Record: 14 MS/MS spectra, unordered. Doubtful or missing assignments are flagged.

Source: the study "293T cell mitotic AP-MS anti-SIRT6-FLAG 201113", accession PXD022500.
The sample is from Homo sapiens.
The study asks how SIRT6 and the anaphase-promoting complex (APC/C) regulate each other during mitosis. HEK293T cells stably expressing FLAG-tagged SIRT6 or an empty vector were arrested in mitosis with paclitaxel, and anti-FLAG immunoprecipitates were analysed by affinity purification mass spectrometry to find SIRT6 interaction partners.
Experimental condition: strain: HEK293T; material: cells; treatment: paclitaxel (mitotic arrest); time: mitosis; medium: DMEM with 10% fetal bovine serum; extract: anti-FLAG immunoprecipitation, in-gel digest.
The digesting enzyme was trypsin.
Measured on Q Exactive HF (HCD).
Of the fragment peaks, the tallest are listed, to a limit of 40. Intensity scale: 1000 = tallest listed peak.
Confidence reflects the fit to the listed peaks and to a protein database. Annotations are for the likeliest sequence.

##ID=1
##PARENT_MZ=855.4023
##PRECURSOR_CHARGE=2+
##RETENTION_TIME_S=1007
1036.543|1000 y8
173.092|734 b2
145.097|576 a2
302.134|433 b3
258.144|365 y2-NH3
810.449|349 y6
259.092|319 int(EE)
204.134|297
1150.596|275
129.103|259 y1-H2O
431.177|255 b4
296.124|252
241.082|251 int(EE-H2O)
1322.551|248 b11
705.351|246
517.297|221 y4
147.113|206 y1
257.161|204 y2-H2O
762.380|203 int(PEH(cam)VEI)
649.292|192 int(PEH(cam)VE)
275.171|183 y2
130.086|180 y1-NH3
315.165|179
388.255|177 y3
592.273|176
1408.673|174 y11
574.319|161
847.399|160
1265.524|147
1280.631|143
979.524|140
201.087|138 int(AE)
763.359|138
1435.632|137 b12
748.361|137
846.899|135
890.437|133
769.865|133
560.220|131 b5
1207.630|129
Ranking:
1. TAEEENPEH(cam)VEIQK	50%
2. TAEEENPEHVE(cam)IQK	20%
The fragments leave the site open.

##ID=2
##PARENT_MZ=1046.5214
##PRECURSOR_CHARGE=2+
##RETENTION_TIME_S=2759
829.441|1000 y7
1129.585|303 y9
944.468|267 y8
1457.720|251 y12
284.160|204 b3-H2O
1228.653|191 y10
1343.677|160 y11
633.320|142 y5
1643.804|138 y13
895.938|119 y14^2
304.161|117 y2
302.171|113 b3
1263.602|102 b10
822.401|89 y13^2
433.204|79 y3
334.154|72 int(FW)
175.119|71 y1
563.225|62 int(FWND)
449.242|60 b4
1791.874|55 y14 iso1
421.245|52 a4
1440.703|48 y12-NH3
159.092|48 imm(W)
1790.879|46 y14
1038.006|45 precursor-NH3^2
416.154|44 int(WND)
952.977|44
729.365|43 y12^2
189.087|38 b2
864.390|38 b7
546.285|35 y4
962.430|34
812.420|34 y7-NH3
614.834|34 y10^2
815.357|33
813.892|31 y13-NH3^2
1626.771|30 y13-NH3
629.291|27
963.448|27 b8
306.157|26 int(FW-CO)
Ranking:
1. TSIFWNDVK(cam)DPVSIEER	75%

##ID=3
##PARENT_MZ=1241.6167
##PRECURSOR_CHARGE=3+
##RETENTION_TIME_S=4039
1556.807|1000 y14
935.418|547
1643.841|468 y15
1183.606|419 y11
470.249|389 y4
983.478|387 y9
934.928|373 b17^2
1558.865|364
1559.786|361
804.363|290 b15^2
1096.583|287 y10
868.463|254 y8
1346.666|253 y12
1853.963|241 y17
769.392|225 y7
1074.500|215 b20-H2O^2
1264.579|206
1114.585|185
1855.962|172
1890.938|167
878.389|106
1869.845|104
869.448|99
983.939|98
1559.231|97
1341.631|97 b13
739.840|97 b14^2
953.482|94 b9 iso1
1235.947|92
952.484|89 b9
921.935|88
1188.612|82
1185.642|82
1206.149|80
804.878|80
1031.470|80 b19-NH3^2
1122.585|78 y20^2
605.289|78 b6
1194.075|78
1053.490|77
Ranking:
1. ALASDFPHISAC(cam)AHEFNPLSPLYSLDVLADASHR at M+1	80%
2. ALASDFPHISAC(cam)AHEFN(deam)PLSPLYSLDVLADASHR	10%
Deamidation and a 13C precursor both add about 1 Da.

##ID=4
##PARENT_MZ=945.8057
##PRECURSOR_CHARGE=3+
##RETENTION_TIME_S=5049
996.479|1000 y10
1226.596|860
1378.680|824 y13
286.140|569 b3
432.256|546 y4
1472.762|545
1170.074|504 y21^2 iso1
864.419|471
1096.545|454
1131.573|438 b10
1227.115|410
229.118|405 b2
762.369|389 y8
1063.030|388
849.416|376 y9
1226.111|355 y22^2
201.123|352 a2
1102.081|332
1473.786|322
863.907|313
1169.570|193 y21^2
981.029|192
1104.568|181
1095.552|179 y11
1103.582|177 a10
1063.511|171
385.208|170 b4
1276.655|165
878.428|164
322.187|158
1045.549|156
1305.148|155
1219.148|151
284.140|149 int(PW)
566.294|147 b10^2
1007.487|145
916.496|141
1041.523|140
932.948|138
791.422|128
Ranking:
1. DLGVLDVIFHPTQPWVFSSGADGTVR plus a sodium ion in place of a proton (+21.982 Da), site not determined	40%

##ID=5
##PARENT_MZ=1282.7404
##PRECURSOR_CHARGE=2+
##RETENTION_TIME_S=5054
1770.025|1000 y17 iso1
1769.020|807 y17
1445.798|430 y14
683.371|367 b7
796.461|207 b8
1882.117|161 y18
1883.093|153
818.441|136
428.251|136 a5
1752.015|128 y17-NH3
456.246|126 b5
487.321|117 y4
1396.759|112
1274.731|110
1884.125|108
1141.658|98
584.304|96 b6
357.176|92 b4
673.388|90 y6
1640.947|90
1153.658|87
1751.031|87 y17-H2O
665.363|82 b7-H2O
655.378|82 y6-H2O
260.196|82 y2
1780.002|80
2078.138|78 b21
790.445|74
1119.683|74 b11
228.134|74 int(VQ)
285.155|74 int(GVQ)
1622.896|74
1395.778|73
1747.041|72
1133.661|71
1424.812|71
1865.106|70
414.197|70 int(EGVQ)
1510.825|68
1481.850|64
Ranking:
1. GIEGVQVIPLIPGAGEIIIADNIIK and a sodium ion in place of a proton (+21.982 Da), position not fixed by the fragments	40%

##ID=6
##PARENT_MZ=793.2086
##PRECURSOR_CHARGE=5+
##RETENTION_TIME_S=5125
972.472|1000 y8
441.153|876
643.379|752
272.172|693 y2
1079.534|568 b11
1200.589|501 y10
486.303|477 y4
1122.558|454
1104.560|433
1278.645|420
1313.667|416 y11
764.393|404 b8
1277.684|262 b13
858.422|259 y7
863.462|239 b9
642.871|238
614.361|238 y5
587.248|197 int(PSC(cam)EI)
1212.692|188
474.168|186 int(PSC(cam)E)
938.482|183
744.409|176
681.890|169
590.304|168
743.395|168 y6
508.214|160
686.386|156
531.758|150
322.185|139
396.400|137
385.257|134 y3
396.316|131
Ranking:
1. GPVGNEPLVTDVVLQSFPPLPSC(cam)EILDINDEQTLPR at M+3	65%
2. GPVGNEPLVTDVVLQ(deam)SFPPLPSC(cam)EILDINDEQTLPR at M+2	25%
Deamidation and a 13C precursor both add about 1 Da.

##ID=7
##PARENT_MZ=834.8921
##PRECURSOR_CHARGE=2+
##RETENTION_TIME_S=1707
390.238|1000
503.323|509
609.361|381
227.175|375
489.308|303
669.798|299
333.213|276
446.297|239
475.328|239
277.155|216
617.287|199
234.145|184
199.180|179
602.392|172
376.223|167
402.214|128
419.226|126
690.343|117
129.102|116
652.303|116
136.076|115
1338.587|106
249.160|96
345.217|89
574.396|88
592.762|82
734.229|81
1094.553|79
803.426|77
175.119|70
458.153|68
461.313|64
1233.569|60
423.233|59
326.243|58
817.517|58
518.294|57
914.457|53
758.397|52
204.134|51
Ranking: no reliable match

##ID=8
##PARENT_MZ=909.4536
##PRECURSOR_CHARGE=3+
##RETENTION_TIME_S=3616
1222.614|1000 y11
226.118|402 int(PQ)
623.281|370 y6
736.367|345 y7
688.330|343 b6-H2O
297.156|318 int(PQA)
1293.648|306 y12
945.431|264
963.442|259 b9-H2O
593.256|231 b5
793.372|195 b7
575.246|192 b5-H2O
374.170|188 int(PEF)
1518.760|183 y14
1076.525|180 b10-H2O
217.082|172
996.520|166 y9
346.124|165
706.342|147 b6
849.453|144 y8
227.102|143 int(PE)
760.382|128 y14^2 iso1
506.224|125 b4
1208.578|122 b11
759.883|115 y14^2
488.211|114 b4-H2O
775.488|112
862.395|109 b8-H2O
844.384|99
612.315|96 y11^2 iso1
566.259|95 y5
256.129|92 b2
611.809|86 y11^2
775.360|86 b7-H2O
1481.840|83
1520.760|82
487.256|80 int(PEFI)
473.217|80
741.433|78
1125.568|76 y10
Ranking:
1. (cam)-TPSYSISSTLNPQAPEFILGC(cam)TASK	70%

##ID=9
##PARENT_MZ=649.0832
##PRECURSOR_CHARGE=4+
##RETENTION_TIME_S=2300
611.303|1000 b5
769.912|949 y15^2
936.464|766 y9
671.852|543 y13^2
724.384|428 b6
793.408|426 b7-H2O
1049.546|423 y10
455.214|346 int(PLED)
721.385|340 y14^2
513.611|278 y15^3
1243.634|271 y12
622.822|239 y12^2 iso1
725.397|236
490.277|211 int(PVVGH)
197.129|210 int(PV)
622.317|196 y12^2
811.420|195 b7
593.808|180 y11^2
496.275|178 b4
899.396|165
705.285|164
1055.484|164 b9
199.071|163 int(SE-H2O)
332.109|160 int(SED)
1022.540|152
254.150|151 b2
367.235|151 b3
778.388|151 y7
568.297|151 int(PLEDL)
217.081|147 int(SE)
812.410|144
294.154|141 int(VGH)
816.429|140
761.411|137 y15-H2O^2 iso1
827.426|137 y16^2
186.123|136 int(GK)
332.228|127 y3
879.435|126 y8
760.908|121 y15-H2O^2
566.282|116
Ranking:
1. (cam)-VPLEDLSEDPVVGHLGTSTEEGKK	75%

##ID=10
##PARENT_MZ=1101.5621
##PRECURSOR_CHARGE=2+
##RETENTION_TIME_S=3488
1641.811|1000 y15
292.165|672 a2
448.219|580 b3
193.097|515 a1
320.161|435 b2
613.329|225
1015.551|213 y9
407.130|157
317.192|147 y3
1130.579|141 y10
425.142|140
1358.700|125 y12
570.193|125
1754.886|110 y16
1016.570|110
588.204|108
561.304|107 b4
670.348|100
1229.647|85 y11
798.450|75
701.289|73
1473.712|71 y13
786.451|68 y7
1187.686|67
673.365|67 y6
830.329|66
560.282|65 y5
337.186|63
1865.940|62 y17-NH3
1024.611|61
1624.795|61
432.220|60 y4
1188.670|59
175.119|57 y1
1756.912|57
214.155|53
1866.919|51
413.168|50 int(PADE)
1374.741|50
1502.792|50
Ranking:
1. (cam)-YVQLPADEVDTQLLQDAAR	70%

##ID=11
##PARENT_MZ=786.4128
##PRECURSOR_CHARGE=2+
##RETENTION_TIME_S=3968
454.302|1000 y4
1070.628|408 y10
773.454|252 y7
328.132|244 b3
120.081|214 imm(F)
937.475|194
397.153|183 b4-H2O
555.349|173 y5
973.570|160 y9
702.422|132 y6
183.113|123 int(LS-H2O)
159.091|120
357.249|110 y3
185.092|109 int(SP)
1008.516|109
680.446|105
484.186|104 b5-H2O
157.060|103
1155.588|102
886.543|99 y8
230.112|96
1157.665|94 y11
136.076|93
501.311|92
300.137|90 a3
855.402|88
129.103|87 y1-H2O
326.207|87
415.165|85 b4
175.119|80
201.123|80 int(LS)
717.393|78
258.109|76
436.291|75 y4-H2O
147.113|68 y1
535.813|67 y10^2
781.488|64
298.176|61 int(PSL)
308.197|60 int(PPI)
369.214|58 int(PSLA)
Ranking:
1. C(pyrocam)ALSSPSLAFTPPIK	70%

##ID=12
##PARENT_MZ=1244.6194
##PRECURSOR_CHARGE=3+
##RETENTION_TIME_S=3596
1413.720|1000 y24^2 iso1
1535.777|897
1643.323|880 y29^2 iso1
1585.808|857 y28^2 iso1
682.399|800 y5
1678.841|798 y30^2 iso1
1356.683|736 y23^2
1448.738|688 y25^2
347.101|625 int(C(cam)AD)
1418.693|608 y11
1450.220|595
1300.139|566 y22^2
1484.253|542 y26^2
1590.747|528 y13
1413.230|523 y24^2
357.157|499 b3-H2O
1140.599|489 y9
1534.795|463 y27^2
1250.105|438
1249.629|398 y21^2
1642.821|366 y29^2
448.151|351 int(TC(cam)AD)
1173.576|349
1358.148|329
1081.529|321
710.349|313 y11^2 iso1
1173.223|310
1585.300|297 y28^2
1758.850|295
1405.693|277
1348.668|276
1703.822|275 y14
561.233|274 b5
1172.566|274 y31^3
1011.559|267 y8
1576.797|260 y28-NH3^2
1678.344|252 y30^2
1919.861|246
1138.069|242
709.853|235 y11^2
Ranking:
1. LTC(cam)ADTTAALLTSHLLQSEIGDYDETLDREHLK at M+2	99%
Modified residues: carbamidomethylation on C3 | Molecular formula: C159H257N43O58S | Cleavages seen: 17 of 32 | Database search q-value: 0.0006

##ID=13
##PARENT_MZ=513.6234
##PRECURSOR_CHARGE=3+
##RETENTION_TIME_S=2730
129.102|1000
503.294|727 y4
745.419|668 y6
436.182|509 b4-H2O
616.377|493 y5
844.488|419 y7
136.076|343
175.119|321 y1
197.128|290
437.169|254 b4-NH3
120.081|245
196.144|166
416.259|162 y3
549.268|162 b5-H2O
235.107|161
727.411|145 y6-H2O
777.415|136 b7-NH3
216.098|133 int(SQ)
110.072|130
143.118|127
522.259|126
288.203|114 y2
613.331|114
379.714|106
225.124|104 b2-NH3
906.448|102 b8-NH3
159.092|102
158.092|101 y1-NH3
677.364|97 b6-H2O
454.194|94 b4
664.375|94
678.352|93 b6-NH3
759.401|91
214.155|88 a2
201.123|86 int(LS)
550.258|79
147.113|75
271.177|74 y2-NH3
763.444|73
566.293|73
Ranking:
1. QLD(-h2o)DLKVELSQLR	45%
2. QLDD(-h2o)LKVELSQLR	45%
The fragments leave the site open.

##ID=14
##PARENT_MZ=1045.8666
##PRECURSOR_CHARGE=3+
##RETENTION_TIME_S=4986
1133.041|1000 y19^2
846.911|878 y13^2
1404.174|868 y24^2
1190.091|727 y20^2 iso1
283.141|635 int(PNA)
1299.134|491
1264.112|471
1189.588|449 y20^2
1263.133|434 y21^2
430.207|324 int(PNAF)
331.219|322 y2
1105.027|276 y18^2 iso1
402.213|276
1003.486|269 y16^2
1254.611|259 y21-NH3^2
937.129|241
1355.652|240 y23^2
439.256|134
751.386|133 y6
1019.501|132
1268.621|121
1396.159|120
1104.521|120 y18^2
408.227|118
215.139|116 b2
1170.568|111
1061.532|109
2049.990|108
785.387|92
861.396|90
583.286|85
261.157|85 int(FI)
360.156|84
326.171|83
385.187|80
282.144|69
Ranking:
1. ITIPNAFIGSDVVDWLYHNVEGFTDRR at M+1	90%
Modified residues: none | Molecular formula: C143H212N38O42 | Cleavages seen: 11 of 26 | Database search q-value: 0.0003